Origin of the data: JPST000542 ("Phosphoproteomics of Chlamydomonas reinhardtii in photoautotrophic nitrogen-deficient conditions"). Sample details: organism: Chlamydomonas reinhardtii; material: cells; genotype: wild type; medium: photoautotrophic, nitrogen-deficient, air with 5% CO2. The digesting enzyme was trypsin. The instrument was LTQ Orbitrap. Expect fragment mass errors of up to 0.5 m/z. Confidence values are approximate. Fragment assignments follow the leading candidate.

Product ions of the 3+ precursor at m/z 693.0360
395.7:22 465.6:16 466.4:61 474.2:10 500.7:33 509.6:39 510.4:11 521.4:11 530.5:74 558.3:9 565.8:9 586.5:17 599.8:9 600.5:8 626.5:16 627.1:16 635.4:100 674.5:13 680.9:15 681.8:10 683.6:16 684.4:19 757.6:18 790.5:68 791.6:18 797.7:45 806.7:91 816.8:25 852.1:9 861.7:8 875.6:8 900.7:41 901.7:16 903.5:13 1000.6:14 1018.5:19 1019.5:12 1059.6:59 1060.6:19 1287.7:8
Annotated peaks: 466.4 = y4, 790.5 = y8, 395.7 = y8²⁺, 861.7 = y9 +A, 1059.6 = y11 +PT, 530.5 = y11²⁺, 565.8 = y12²⁺ +A, 1018.5 = b10, 558.3 = b11²⁺ +P, 1287.7 = b13 +TA, 806.7 = b17²⁺, 521.4 = y11-H2O²⁺, 1000.6 = b10-H2O, 500.7 = b10-H2O²⁺, 599.8 = b12-H2O²⁺, 635.4 = b13-H2O²⁺, 757.6 = b17-H3PO4²⁺, 797.7 = b17-H2O²⁺, 474.2 = b9²⁺ or b4-H2O, 509.6 = b10²⁺ or b11-H3PO4²⁺, 791.6 = y8 iso1, 1019.5 = b10 iso1, 1060.6 = y11 iso1
Rank 1: RPS(+79.97)ALGLATAPTAPGGLPPPR 0.85
Molecular formula: C89H150N27O28P
Calculated mass: 2076.0881 Da
Matched intensity: 74%
Order taken from the database: R1-T9, P14-L17, P18-R21